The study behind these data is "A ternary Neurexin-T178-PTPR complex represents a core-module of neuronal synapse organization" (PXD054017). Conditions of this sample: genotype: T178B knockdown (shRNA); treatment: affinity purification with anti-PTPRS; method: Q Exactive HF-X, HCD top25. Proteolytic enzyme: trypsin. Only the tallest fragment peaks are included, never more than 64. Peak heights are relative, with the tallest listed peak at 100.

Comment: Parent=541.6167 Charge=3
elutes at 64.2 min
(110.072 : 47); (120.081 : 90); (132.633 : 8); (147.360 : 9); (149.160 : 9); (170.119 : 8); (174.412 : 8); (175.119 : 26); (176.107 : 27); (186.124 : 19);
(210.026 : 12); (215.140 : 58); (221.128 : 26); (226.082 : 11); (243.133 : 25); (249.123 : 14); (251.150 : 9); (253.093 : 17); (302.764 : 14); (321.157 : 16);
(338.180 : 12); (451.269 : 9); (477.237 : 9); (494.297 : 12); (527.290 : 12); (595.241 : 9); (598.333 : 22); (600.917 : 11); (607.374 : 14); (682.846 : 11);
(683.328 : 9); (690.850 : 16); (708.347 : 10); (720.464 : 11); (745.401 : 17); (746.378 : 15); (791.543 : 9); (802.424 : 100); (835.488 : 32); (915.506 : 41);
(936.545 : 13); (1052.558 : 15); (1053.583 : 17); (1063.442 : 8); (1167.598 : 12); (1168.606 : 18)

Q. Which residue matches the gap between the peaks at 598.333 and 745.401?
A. Observed difference: 147.068. Matching residue: phenylalanine (F). Residue mass: 147.068.

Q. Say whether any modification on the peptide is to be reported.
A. Negative.

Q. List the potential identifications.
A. IENVDHLGFFIYR (0.99)

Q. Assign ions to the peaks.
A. immonium H 110.072; immonium F 120.081; y1 175.119; a2 215.140; b2 243.133; HL internal 251.150; DH internal 253.093; y2-NH3 321.157; y2 338.180; y3 451.269; y4 598.333; y11++ 690.850; y5 745.401; y12-H2O++ 746.378; y6 802.424; y7 915.506; y8 1052.558; y9 1167.598

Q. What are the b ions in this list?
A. b2.